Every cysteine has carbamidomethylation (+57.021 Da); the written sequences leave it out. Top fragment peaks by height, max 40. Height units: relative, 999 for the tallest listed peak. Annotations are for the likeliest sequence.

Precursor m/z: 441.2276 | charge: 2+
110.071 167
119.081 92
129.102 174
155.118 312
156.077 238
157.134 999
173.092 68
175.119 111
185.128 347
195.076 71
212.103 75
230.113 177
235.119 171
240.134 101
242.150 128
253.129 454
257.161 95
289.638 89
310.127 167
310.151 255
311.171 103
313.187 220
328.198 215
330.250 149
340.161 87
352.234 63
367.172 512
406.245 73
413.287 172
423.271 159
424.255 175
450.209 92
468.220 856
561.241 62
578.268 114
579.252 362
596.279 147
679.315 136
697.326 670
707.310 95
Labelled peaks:
- 110.071: Imm-H
- 156.077: y1
- 157.134: a2
- 185.128: b2
- 212.103: int GGP
- 230.113: int TQ
- 235.119: y2-H2O
- 253.129: y2
- 289.638: y6-H2O²⁺
- 310.151: y3
- 340.161: y7-H2O²⁺
- 367.172: y4
- 450.209: y5-H2O
- 468.220: y5
- 578.268: y6-H2O
- 579.252: y6-NH3
- 596.279: y6
- 679.315: y7-H2O
- 697.326: y7
Top candidate: ALTQTGGPH
Probability correct: 0.99
Modified residues: none | Mass error: +0.4 ppm | Intensity explained: 68% | Protein's organism: Homo sapiens | Measured neutral mass: 880.441 Da

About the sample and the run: Organism: Homo sapiens. Conditions of this sample: clinical group: histologically normal; time: adult; material: urinary bladder; extract: basic reversed-phase peptide fractionation; method: basic reversed-phase fractionation, LTQ Orbitrap Elite; fraction: 18. Fragmentation mode: HCD.